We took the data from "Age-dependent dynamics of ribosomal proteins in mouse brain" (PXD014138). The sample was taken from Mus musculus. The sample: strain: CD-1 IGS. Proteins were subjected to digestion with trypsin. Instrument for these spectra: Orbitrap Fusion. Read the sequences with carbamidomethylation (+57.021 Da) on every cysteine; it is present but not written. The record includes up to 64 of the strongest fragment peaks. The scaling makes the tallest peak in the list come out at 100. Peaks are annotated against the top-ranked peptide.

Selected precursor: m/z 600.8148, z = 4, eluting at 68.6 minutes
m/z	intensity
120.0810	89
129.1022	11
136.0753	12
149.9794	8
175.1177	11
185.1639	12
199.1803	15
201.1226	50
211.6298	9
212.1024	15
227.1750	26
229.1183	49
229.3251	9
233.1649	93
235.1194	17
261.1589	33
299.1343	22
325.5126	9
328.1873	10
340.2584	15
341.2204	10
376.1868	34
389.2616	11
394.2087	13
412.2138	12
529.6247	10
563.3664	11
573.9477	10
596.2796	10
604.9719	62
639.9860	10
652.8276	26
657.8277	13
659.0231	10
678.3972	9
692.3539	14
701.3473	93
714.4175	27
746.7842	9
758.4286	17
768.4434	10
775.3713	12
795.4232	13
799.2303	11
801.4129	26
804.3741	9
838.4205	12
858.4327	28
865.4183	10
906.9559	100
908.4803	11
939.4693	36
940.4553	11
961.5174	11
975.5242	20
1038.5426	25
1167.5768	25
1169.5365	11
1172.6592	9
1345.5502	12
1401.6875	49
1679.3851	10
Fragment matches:
m/z 120.0810: F immonium
m/z 175.1177: y1
m/z 201.1226: int(SL)
m/z 212.1024: int(PN)
m/z 229.1183: int(ID)
m/z 233.1649: a2
m/z 235.1194: int(PH)
m/z 261.1589: b2
m/z 299.1343: int(PNS)
m/z 328.1873: int(DLV)
m/z 376.1868: b3
m/z 563.3664: y4
m/z 604.9719: y15³⁺
m/z 652.8276: y10²⁺
m/z 678.3972: y5
m/z 692.3539: y11-H2O²⁺
m/z 701.3473: y11²⁺
m/z 801.4129: y13²⁺
m/z 838.4205: y6
m/z 858.4327: y14²⁺
m/z 906.9559: y15²⁺
m/z 939.4693: y7
m/z 1038.5426: y8
m/z 1167.5768: y9
m/z 1401.6875: y11
ID: FIDLVPNSLPHEVTCDIKFR, almost certain
Formula: C109H170N28O31S
Calculated monoisotopic mass: 2399.2308 Da
Intensity explained: 68%
Bonds covered: 14 of 19
From protein: Cytochrome P450 2C50 (Cyp2c50, Q91X77)
Location: 358-377
Species: Mus musculus
Measured neutral mass: 2399.230 Da
Order not shown by the fragments: F1-I2, L4-V5, S8-L9, I17-F19